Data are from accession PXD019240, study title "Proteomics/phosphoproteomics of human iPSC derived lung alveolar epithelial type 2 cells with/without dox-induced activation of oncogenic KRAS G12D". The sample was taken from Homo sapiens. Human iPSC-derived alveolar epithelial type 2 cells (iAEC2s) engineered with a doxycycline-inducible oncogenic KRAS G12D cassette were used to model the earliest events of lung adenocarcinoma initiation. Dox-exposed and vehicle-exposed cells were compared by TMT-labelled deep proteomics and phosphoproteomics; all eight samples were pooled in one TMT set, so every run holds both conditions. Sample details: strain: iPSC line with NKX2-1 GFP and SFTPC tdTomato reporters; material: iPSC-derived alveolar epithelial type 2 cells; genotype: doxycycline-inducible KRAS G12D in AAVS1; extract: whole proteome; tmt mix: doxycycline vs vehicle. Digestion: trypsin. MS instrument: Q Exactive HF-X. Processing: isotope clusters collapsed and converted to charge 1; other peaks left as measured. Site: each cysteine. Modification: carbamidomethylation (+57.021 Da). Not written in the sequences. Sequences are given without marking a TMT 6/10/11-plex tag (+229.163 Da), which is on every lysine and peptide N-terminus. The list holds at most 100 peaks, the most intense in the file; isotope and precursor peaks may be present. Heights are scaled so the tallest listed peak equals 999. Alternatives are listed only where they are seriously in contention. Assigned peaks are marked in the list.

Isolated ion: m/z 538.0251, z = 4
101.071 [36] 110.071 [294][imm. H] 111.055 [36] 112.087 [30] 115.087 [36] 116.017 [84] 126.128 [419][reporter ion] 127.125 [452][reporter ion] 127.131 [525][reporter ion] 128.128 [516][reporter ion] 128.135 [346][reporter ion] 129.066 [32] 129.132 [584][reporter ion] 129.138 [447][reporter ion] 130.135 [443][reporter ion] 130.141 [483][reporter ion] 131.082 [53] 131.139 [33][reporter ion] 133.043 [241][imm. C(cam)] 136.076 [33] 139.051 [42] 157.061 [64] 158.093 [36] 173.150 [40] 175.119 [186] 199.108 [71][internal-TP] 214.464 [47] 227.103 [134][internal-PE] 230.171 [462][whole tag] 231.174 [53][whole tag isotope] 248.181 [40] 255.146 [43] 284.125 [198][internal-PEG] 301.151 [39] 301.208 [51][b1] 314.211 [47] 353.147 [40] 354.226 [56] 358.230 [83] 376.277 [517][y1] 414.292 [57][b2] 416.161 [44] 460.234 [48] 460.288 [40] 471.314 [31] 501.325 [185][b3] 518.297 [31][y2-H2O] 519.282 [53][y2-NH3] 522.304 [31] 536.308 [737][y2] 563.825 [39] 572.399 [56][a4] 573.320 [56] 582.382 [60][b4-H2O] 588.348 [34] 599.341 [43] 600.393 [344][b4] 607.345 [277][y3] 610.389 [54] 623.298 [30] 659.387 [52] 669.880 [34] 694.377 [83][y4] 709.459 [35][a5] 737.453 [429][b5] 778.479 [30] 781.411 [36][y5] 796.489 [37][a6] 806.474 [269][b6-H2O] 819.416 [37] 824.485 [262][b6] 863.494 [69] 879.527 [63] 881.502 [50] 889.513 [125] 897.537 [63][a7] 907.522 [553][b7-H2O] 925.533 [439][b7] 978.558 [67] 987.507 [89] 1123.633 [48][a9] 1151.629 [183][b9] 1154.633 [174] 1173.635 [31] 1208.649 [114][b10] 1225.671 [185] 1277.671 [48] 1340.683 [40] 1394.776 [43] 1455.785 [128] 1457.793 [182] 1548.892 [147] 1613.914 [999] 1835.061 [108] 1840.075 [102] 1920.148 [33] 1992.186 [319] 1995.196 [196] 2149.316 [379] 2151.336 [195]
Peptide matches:
1. AISVHSTPEGCSSACK | 99%
Formula: C83[13C]8H151N23[15N]2O30S2; Calculated monoisotopic mass: 2148.0709 Da; Error: +0.2 ppm; Bonds covered: 14 of 15; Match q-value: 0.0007; Species: Homo sapiens; Precursor neutral mass: 2148.071 Da; Stretches of unproven order: P8-E9